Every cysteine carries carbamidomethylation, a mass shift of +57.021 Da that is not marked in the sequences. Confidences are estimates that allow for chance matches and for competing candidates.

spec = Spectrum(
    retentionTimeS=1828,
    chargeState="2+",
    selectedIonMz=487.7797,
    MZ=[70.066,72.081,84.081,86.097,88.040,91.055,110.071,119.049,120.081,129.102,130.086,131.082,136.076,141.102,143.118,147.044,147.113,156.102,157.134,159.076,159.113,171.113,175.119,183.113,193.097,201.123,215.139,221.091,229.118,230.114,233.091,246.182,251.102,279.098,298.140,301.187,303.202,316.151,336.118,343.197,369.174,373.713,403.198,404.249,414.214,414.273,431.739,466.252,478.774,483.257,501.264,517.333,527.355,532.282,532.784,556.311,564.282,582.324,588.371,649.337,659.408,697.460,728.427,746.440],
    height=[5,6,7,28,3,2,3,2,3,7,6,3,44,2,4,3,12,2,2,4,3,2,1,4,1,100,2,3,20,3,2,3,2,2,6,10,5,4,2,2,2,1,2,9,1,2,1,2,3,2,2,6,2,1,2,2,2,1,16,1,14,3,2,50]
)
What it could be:
1. DLSAALTGVK (0.99)
Molecular formula: C42H75N11O15; Calculated monoisotopic mass: 973.5444 Da; Mass error: +0.4 ppm; Cleavages seen: 8 of 9; Source protein: GOLD domain-containing protein (NEZAVI_LOCUS1012, A0A9P0E745); Measured neutral mass: 973.545 Da; Order taken from the database: D1-L2
Interpreted peaks: {"201.123": "a2", "746.440": "y8", "86.097": "imm L/I", "229.118": "b2", "588.371": "y6", "659.408": "y7", "147.113": "y1", "404.249": "y4", "129.102": "y1-H2O", "84.081": "imm K-NH3", "72.081": "imm V", "298.140": "b3-H2O", "517.333": "y5", "130.086": "y1-NH3", "303.202": "y3", "316.151": "b3", "159.076": "int. SA", "131.082": "int. SA-CO", "88.040": "a1", "246.182": "y2", "478.774": "parent-H2O++", "230.114": "int. SAA", "369.174": "b4-H2O", "728.427": "y8-H2O", "343.197": "int. LSAA", "215.139": "int. LT"}
Probably mixed in: YDGIILPGK, 2+, precursor 488.28. Ions: b2 279.098, y3 301.187, b3 336.118, y4 414.273, y5 527.355, y7 697.460

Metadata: Taxonomy: Nezara viridula. Recorded for this sample: material: salivary glands; sex and stage: mature female; extract: soluble protein extract, trypsin digest. Peptides were produced with trypsin as the protease. Instrument for these spectra: Q Exactive Plus.